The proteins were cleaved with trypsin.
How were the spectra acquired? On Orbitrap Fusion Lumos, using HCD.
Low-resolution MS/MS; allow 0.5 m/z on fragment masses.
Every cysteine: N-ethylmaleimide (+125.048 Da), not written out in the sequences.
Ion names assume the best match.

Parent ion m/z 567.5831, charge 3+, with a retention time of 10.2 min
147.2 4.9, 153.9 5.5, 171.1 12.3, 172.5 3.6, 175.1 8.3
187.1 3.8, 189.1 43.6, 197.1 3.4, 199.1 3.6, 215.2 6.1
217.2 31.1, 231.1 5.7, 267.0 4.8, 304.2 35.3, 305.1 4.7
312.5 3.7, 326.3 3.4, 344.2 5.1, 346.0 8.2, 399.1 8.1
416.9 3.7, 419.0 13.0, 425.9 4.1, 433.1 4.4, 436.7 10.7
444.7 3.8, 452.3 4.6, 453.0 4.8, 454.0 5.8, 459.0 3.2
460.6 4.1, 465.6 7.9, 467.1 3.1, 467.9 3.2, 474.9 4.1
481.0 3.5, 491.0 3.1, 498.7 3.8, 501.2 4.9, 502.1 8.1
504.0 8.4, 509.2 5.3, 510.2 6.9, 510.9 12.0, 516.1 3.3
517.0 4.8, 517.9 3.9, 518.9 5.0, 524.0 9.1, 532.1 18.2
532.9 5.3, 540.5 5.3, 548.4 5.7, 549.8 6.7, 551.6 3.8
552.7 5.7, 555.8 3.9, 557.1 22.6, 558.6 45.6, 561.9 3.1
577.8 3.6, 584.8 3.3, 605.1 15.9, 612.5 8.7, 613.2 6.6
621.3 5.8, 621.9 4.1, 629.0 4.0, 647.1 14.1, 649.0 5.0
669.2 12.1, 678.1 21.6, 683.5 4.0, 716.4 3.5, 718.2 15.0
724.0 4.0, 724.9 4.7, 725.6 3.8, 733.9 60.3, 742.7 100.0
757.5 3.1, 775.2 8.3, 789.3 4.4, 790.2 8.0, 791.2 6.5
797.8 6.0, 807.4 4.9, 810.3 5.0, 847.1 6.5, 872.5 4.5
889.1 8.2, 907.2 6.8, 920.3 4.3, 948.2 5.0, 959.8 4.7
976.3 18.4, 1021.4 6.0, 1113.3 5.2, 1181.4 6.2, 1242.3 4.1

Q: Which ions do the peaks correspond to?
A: 175.1 [y1], 189.1 [a2], 217.2 [b2], 304.2 [y2], 346.0 [b3], 419.0 [y3], 436.7 [y7-NH3(2+) or y7-H2O(2+)], 459.0 [b4], 532.1 [y4], 557.1 [y9(2+)], 612.5 [y10-H2O(2+)], 647.1 [y5], 669.2 [y11-H2O(2+)], 678.1 [y11(2+)], 733.9 [y12-H2O(2+)], 742.7 [y12(2+)], 775.2 [y6], 889.1 [y7], 976.3 [y8], 1113.3 [y9], 1242.3 [y10]

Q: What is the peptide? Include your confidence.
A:
  SEEIEHSNQDLDER, 0.99

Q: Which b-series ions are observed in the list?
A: b2, b3 and b4.

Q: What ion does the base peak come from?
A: The peak at m/z 742.7 is y12(2+): the last 12 residues (EIEHSNQDLDER), charge 2+.

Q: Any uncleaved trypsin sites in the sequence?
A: There are none.

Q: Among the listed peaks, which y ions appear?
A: y1, y2, y3, y4, y5, y6, y7, y8, y9, y10, y11 and y12.